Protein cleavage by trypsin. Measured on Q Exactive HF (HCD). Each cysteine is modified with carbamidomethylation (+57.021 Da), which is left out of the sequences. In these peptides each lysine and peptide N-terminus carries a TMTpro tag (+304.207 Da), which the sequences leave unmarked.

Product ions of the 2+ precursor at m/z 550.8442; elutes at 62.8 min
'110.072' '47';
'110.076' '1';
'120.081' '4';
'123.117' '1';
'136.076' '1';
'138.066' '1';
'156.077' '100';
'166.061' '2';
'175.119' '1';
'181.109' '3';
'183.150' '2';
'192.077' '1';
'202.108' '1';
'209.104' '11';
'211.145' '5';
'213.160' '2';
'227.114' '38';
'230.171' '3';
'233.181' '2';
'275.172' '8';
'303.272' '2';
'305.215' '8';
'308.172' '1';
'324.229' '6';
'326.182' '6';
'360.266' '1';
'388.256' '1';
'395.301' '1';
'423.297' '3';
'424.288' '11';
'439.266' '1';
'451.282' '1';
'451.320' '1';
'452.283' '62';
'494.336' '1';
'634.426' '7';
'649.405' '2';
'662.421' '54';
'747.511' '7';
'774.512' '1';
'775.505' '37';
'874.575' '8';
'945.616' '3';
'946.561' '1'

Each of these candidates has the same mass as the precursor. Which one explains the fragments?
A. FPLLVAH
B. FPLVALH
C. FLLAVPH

Choice A (FPLLVAH). Counting the matched b and y ions gives 10 for A, 6 for B and 4 for C.

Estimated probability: 95%
Interpreted peaks: H immonium (110.072); F immonium (120.081); y_1-H2O (138.066); y_1 (156.077); int PL-CO (183.150); y_2-H2O (209.104); int PL (211.145); int LV (213.160); y_2 (227.114); whole tag (305.215); y_3-H2O (308.172); int PLL (324.229); y_3 (326.182); int PLLV (423.297); a_1 (424.288); y_4 (439.266); b_1 (452.283); int PLLVA (494.336); a_3 (634.426); y_6 (649.405); b_3 (662.421); a_4 (747.511); b_4 (775.505); b_5 (874.575); b_6 (945.616)